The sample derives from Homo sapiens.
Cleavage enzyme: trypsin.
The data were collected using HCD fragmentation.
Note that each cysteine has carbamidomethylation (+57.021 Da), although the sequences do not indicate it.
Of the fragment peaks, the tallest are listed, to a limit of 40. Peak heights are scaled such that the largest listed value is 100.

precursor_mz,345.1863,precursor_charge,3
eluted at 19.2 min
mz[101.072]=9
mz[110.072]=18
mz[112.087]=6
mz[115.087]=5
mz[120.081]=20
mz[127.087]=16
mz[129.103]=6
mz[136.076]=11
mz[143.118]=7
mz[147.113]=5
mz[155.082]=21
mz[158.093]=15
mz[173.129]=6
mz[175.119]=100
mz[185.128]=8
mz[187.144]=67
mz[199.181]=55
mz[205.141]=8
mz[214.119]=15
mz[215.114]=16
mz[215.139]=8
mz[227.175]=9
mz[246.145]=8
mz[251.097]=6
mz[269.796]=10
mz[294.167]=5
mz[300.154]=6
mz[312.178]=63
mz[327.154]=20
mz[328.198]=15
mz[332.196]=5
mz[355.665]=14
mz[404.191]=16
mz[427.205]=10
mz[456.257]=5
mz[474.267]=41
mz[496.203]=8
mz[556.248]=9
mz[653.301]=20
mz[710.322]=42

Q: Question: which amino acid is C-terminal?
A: R, that is, arginine.

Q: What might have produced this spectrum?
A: LLPGPEN[Deamidated]HR
Confidence in the match: very strong, 99%

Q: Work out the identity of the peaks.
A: 110.07 is immonium H, 112.09 is immonium R-NH3, 127.09 is int(PG-CO), 155.08 is int(PG), 158.09 is y1-NH3, 175.12 is y1, 199.18 is a2, 227.18 is b2, 269.80 is y7^3, 294.17 is y2-H2O, 312.18 is y2, 327.15 is y5^2, 355.67 is y6^2, 404.19 is y7^2, 427.21 is y3, 496.20 is int(PGPEN[Deamidated]), 556.25 is y4, 653.30 is y5, 710.32 is y6